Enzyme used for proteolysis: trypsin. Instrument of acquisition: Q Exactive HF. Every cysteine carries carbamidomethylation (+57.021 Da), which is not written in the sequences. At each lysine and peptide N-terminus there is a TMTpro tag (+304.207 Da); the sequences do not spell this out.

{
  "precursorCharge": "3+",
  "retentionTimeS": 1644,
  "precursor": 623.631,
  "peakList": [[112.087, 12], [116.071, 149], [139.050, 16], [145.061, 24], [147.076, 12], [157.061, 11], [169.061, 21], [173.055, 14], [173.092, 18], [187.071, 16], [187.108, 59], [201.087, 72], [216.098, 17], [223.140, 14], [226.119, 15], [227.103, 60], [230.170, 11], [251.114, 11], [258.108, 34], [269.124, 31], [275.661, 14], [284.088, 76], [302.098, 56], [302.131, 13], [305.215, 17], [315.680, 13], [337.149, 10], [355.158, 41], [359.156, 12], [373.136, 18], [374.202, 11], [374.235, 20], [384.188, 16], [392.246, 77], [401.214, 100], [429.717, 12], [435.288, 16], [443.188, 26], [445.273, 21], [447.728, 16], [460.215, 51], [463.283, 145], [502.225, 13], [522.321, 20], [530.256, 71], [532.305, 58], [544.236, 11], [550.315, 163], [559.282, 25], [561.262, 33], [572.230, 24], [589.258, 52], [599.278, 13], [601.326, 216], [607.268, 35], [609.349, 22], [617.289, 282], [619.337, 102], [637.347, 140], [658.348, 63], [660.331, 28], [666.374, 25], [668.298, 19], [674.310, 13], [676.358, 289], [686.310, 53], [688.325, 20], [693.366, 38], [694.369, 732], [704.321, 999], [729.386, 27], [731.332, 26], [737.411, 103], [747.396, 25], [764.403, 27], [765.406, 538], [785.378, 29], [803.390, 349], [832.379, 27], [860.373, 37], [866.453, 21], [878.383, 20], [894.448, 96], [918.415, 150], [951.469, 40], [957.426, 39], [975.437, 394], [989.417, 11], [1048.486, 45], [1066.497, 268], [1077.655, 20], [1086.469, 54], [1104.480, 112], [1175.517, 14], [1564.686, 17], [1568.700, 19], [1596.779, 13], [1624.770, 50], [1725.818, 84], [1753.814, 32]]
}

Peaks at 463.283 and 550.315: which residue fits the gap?
Observed 87.032, residue mass 87.032, matched to serine (S).

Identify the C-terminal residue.
Proline, written P.

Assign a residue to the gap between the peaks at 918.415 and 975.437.
The gap equals 57.022 and corresponds to glycine (G), which has a residue mass of 57.021.

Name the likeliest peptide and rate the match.
* SASSGAEGDVSSEREP (0.99)

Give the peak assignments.
116.071: y1; 401.214: y3; 530.256: y4; 617.289: y5; 704.321: y6; 803.390: y7; 918.415: y8; 975.437: y9; 1104.480: y10; 1175.517: y11; 392.246: b1; 463.283: b2; 550.315: b3; 637.347: b4; 694.369: b5; 765.406: b6; 894.448: b7; 951.469: b8; 1066.497: b9; 1624.770: b14; 1753.814: b15; 227.103: y2-H2O; 384.188: y3-NH3; 599.278: y5-H2O; 686.310: y6-H2O; 785.378: y7-H2O; 957.426: y9-H2O; 1086.469: y10-H2O; 544.236: y10-NH3++; 445.273: b2-H2O; 532.305: b3-H2O; 619.337: b4-H2O; 676.358: b5-H2O; 747.396: b6-H2O; 1048.486: b9-H2O; 435.288: a2; 522.321: a3; 609.349: a4; 666.374: a5; 737.411: a6; 866.453: a7; 1596.779: a14; 1725.818: a15; 145.061: int SG; 169.061: int EG-H2O; 173.055: int GD; 173.092: int AE-CO; 187.071: int EG; 187.108: int VS; 201.087: int AE; 216.098: int SGA; 258.108: int GAE; 284.088: int EGD-H2O; 302.098: int EGD; 359.156: int GDVS; 373.136: int AEGD; 460.215: int SSER; 502.225: int SERE; 112.087: imm R-NH3; 305.215: tag ion

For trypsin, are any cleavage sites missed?
Cleavage was missed after R14, for a total of 1.

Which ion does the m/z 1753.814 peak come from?
m/z 1753.814 = b15; the first 15 residues (SASSGAEGDVSSERE), charge 1+.

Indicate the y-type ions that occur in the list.
y1, y3, y4, y5, y6, y7, y8, y9, y10 and y11.